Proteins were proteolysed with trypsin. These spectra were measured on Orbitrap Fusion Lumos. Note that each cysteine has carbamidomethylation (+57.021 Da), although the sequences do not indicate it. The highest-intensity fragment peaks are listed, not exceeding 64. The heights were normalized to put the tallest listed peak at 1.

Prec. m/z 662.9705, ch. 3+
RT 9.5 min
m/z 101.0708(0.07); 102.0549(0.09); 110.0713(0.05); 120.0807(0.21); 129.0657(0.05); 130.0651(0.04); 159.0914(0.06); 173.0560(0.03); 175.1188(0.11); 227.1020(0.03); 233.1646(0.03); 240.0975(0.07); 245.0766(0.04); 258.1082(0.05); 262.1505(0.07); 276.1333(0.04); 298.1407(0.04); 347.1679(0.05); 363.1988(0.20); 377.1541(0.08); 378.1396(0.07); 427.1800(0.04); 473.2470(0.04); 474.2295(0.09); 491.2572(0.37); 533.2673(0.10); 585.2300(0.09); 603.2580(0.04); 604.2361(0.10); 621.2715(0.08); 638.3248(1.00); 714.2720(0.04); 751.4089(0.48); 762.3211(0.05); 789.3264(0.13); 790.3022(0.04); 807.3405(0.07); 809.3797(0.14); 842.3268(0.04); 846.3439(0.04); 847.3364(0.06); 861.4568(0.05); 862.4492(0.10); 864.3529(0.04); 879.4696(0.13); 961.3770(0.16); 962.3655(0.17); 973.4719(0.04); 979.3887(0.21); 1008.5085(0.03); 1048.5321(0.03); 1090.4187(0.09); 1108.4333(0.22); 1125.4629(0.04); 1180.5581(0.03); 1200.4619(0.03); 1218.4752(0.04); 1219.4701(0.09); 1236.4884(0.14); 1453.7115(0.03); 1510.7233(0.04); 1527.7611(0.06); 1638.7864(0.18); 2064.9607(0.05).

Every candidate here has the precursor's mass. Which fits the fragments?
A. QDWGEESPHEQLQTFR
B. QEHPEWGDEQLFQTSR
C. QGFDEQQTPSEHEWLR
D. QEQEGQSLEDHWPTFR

B
b and y ions matched: 1 for A, 14 for B, 1 for C and 2 for D.

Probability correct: 99%
Assignments:
y1	175.1188
y2	262.1505
y3	363.1988
y4	491.2572
y5	638.3248
y6	751.4089
y7	879.4696
y8	1008.5085
y10	1180.5581
b2	258.1082
b6	807.3405
b8	979.3887
b9	1108.4333
b10	1236.4884
y4-H2O	473.2470
y4-NH3	474.2295
y7-H2O	861.4568
y7-NH3	862.4492
b2-H2O	240.0975
b3-H2O	377.1541
b3-NH3	378.1396
b5-NH3	604.2361
b6-H2O	789.3264
b7-H2O	846.3439
b7-NH3	847.3364
b8-H2O	961.3770
b8-NH3	962.3655
b9-H2O	1090.4187
b10-H2O	1218.4752
b10-NH3	1219.4701
a1	101.0708
internal GD	173.0560
internal PE	227.1020
internal DE	245.0766
internal FQ	276.1333
internal PEWGD	585.2300
internal PEWGDE	714.2720
Imm-E	102.0549
Imm-H	110.0713
Imm-F	120.0807
Imm-W	159.0914